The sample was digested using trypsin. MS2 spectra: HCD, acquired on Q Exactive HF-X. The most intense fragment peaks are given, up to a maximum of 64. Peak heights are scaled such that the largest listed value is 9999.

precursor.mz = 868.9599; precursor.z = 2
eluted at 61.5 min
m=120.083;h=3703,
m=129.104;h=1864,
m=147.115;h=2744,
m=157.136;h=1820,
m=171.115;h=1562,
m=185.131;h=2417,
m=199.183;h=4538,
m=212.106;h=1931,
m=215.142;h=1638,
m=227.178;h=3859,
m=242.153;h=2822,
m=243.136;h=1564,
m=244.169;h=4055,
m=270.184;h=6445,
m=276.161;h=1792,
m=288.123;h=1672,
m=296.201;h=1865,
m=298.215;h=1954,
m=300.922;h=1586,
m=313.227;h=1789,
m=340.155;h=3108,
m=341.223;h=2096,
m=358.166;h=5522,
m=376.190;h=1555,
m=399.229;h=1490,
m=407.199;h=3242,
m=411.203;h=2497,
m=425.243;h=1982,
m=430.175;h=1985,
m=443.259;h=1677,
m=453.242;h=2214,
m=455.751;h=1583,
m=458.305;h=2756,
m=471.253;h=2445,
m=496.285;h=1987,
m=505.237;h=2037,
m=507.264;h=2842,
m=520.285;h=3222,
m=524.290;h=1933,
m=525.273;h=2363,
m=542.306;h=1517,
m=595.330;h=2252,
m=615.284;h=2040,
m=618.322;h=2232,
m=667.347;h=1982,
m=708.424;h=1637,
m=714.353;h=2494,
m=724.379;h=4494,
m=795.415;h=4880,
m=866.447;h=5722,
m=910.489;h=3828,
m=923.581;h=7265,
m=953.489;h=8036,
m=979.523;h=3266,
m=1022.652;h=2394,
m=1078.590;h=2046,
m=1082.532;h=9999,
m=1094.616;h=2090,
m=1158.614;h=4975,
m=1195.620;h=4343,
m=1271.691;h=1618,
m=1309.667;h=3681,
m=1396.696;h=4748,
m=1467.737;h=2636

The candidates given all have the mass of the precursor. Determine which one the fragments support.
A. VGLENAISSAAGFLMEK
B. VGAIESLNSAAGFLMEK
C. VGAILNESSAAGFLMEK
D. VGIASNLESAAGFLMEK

Selected: D, VGIASNLESAAGFLMEK. Looking at matched b and y ions, we get 12 for A, 11 for B, 11 for C and 15 for D.

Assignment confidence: near certain
Marked peaks: 120.083 (immonium F), 129.104 (a2), 147.115 (y1), 157.136 (internal IA-CO), 171.115 (internal GI), 185.131 (internal IA), 215.142 (internal LE-CO), 242.153 (internal GIA), 243.136 (internal LE), 270.184 (b3), 276.161 (y2), 288.123 (internal ESA), 313.227 (a4), 341.223 (b4), 407.199 (y3), 520.285 (y4), 524.290 (b6-H2O), 525.273 (b6-NH3), 542.306 (b6), 724.379 (y6), 795.415 (y7), 866.447 (y8), 953.489 (y9), 1082.532 (y10), 1195.620 (y11), 1309.667 (y12), 1396.696 (y13), 1467.737 (y14)